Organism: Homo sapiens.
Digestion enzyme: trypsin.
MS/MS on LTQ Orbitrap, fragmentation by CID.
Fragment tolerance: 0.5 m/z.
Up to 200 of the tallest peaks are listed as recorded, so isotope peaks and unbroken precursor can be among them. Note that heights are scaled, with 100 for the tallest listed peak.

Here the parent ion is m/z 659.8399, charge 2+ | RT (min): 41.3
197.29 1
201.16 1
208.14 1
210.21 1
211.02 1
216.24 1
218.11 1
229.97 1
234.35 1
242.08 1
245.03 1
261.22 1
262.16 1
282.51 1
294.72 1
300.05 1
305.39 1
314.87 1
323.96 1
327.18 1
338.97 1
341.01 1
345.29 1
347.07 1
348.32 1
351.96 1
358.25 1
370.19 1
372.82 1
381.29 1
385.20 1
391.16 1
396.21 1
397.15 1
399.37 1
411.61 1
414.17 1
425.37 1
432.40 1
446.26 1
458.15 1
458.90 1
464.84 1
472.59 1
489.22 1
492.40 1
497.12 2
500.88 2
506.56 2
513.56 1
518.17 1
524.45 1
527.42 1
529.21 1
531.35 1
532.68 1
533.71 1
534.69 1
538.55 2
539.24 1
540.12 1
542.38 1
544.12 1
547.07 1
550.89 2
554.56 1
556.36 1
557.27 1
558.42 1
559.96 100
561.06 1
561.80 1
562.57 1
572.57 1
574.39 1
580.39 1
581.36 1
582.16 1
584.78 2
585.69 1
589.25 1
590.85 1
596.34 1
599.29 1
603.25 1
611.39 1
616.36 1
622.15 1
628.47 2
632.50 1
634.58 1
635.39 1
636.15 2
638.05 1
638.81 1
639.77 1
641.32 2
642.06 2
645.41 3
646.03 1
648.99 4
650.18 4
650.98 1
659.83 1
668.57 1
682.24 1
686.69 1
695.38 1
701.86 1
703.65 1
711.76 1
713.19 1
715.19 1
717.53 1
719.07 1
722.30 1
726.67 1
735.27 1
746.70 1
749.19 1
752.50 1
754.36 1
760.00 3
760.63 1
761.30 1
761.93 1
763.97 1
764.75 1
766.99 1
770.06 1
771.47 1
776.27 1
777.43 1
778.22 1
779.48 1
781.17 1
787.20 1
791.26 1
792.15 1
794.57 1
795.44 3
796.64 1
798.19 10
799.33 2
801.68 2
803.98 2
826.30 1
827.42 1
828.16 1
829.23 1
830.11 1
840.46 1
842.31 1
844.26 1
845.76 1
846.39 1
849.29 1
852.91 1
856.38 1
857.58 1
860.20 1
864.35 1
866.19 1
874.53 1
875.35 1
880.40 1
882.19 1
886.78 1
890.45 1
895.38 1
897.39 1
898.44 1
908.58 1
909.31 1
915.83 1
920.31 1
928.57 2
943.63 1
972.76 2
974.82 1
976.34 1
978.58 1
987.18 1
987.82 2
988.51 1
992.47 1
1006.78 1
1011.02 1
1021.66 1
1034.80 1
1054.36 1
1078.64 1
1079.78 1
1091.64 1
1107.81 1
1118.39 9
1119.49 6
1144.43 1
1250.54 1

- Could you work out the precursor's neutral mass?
  With 1.00728 as the proton mass, (m/z − 1.00728) × 2 = 1317.665 Da.

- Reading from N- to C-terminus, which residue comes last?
  It is arginine (R).

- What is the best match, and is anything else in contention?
  TVPLIQEM(+15.99)ESR
Confidence in the match: strong

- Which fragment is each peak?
  - 559.96: y9++
- 1118.39: y9
- 1119.49: y9 iso1
- 650.18: y5-NH3
- 795.44: y6
- 928.57: b8
- 796.64: y6 iso1

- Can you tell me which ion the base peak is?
  At m/z 559.96 the ion is y9++, which denotes the last 9 residues (PLIQEMESR), charge 2+.